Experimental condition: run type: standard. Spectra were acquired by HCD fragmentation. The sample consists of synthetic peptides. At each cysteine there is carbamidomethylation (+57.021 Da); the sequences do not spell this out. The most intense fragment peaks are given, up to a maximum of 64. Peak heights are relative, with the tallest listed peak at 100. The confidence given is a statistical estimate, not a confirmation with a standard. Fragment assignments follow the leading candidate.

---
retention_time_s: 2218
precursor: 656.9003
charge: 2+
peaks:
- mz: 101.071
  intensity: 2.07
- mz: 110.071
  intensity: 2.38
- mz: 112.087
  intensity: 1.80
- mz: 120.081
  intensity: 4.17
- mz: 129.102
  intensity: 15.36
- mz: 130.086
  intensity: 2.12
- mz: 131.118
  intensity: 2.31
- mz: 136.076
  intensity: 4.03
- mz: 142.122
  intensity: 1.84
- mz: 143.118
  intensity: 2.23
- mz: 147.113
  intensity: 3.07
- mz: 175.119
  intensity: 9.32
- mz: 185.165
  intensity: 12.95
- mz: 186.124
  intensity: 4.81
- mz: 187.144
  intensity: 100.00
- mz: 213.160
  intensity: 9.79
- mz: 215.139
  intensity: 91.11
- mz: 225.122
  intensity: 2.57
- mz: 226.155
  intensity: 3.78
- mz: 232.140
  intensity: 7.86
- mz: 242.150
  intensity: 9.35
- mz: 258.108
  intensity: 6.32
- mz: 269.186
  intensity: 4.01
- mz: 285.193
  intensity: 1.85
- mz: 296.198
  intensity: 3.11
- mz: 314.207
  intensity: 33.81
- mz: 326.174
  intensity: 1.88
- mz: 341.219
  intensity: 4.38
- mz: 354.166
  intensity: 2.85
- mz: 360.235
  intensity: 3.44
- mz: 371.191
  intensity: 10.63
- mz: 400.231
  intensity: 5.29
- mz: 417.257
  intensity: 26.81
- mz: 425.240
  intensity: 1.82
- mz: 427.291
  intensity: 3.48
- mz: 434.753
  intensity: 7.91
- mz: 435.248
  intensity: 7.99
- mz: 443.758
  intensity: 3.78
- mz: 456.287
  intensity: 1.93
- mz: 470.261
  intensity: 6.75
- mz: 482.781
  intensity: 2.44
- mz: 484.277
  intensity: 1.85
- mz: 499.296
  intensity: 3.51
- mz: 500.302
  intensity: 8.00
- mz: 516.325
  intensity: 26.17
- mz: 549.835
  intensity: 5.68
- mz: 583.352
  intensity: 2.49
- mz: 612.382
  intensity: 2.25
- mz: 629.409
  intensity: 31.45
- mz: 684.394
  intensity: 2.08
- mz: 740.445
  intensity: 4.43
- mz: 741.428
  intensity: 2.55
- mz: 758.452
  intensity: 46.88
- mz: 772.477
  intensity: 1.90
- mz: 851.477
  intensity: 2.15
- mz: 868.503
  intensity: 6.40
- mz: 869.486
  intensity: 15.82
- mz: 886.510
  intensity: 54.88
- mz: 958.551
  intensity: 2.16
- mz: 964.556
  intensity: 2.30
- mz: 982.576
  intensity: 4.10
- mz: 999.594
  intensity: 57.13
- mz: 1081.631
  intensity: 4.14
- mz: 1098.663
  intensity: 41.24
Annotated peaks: 175.119 is y1 +R | 232.140 is y2 +G | 360.235 is y3 +K | 417.257 is y4 +G | 516.325 is y5 +V | 629.409 is y6 +I | 758.452 is y7 +E | 886.510 is y8 +Q | 443.758 is y8^2 | 999.594 is y9 +L | 500.302 is y9^2 | 1098.663 is y10 +V | 549.835 is y10^2 | 215.139 is b2 +TI | 314.207 is b3 +V | 427.291 is b4 +L | 684.394 is b6 +QE | 400.231 is y4-NH3 | 499.296 is y5-NH3 | 612.382 is y6-NH3 | 740.445 is y7-H2O | 741.428 is y7-NH3 | 868.503 is y8-H2O | 869.486 is y8-NH3 | 434.753 is y8-H2O^2 | 435.248 is y8-NH3^2 | 982.576 is y9-NH3 | 1081.631 is y10-NH3 | 296.198 is b3-H2O | 187.144 is a2 | 185.165 is int. IV-CO | 186.124 is int. GK | 213.160 is int. IV | 242.150 is int. LQ | 258.108 is int. QE | 285.193 is int. VGK | 341.219 is int. VLQ | 371.191 is int. LQE | 470.261 is int. VLQE | 484.277 is int. LQEI | 101.071 is Q immonium | 112.087 is R-NH3 immonium
Putative peptide: TIVLQEIVGKGR - firm
Mods: none | Calculated mass: 1311.7874 Da | Mass error: -1.1 ppm | Bonds covered: 10 of 11 | Order not shown by the fragments: T1-I2